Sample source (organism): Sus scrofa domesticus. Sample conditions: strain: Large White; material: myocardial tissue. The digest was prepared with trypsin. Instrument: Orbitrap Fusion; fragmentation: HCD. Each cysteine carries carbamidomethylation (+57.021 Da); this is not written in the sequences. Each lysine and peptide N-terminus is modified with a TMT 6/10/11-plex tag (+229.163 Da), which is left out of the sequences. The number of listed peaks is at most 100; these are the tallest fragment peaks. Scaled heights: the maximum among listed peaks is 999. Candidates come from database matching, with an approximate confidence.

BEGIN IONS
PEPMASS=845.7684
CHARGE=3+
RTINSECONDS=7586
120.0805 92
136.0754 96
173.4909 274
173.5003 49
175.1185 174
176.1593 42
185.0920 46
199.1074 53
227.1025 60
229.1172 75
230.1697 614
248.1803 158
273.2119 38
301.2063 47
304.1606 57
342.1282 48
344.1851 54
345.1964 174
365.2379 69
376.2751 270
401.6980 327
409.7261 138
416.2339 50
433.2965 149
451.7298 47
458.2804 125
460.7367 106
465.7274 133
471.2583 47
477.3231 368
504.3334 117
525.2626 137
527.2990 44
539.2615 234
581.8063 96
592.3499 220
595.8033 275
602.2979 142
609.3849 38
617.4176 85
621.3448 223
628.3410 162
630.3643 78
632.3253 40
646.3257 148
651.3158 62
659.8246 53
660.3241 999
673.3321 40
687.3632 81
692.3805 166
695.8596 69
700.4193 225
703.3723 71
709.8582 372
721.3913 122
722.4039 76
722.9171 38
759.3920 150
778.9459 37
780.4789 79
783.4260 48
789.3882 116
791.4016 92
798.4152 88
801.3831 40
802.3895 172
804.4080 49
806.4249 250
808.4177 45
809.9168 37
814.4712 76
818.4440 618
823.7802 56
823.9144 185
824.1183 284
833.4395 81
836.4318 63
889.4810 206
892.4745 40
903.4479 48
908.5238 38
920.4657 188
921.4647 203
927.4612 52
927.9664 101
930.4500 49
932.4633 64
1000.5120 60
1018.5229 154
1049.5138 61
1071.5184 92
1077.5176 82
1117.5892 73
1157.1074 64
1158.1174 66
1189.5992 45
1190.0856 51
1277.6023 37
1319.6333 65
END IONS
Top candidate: REGDDQFLEVVEAPEDTK
P(correct): 0.99
Modifications: only the fixed ones; Molecular formula: C104[13C]8H177N25[15N]2O39; Calculated mass: 2534.2906 Da; Matched intensity: 51%; Bonds covered: 14 of 17; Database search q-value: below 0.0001; Neutral mass: 2534.283 Da
Peaks accounted for: immonium F (120.0805), int. PE-CO (199.1074), int. PE (227.1025), int. EV (229.1172), whole tag (230.1697), int. PED (342.1282), b4^2+ (344.1851), y1 (376.2751), b5^2+ (401.6980), y5^2+ (409.7261), b6^2+ (465.7274), y2 (477.3231), b7^2+ (539.2615), y3 (592.3499), b8^2+ (595.8033), b9-H2O^2+ (651.3158), b9^2+ (660.3241), b4 (687.3632), b10^2+ (709.8582), y4 (721.3913), b11^2+ (759.3920), b5 (802.3895), y5 (818.4440), b12^2+ (823.9144), y6 (889.4810), b6 (930.4500), y7-H2O (1000.5120), y7 (1018.5229), a7 (1049.5138), b17-H2O^2+ (1071.5184), b7 (1077.5176), y8 (1117.5892), b9 (1319.6333)